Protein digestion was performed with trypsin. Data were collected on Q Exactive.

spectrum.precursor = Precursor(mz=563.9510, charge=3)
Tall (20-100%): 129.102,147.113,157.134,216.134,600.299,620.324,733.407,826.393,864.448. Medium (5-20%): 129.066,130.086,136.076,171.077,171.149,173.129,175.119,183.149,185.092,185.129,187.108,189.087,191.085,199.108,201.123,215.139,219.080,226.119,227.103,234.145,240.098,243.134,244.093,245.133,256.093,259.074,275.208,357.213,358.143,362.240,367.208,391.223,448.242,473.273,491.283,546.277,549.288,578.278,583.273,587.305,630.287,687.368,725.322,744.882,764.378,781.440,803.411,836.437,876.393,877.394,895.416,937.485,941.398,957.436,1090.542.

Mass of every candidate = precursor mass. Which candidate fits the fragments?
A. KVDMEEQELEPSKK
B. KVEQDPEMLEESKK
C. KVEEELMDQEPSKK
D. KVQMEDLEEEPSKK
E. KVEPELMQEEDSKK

B = KVEQDPEMLEESKK. Matching b and y ions: 3 for A, 13 for B, 4 for C, 3 for D and 4 for E.

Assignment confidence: 99%
Interpreted peaks:
  147.11 y1
  275.21 y2
  362.24 y3
  491.28 y4
  620.32 y5
  733.41 y6
  367.21 y6++
  864.45 y7
  1090.54 y9
  357.21 b3
  600.30 b5
  826.39 b7
  957.44 b8
  129.10 y1-H2O
  130.09 y1-NH3
  473.27 y4-H2O
  583.27 b5-NH3
  358.14 int(PEM)